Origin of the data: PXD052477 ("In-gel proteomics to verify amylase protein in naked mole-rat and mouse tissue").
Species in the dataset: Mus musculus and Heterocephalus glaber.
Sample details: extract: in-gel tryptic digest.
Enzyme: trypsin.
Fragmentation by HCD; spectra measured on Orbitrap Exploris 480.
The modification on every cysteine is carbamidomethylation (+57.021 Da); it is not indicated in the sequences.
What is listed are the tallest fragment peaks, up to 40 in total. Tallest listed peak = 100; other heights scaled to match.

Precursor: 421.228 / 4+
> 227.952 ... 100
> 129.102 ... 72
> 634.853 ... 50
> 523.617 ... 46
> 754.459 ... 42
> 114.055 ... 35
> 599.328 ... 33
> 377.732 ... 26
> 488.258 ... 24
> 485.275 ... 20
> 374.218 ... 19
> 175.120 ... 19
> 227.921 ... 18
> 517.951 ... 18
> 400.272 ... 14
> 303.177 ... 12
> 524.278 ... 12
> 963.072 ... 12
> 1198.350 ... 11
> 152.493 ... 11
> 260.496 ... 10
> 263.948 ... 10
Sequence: [Acetyl]-ADGKAGEEKPEKPKR
Estimated confidence: 99%
Formula: C71H120N22O25; Monoisotopic mass: 1680.8795 Da; Bond coverage: 7 of 14; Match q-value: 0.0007; Protein: PEST proteolytic signal-containing nuclear protein (PCNP, G5C018); Protein positions: 2-16; Protein's organism: Heterocephalus glaber; Measured neutral mass: 1680.883 Da; Stretches of unproven order: G3-K4, G6-K9, P10-K12, P13-K14
Annotated peaks: y11^2 = 634.853, y14^3 = 523.617, y6 = 754.459, b1 = 114.055, y10^2 = 599.328, y6^2 = 377.732, y13^3 = 485.275, y1 = 175.120, y3 = 400.272